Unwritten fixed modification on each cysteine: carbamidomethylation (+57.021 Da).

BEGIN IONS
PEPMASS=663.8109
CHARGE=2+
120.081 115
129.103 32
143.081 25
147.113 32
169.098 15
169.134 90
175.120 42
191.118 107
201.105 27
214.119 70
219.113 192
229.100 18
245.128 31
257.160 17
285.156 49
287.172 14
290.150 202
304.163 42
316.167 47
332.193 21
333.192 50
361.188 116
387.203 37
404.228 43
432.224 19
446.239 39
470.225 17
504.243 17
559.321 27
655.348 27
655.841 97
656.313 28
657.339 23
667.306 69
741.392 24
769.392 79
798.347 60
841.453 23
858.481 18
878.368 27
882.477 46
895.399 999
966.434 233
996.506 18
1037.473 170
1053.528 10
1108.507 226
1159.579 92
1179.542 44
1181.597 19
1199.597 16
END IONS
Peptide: FAAAAPMYAEER, 99%
Molecular formula: C59H87N15O18S; Monoisotopic mass: 1325.6074 Da; Precursor error: -0.1 ppm; Share of listed intensity explained: 76%; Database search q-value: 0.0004; Observed mass: 1325.607 Da; Cleavage: one end was not made by the enzyme
Peak identities:
- 175.120: y1
- 304.163: y2
- 504.243: y4
- 667.306: y5
- 798.347: y6
- 895.399: y7
- 966.434: y8
- 1037.473: y9
- 1108.507: y10
- 1179.542: y11
- 219.113: b2
- 290.150: b3
- 361.188: b4
- 432.224: b5
- 878.368: y7-NH3
- 201.105: b2-H2O
- 191.118: a2
- 333.192: a4
- 404.228: a5
- 143.081: int. AA
- 169.098: int. AP
- 214.119: int. AAA
- 229.100: int. PM
- 285.156: int. AAAA
- 120.081: imm. F

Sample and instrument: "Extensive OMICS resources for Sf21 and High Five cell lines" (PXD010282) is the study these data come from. Organisms in this study: Spodoptera frugiperda and Trichoplusia ni. The proteins underwent trypsin digestion. Multiply charged fragments may be listed at their singly charged m/z, since the data were charge-deconvoluted.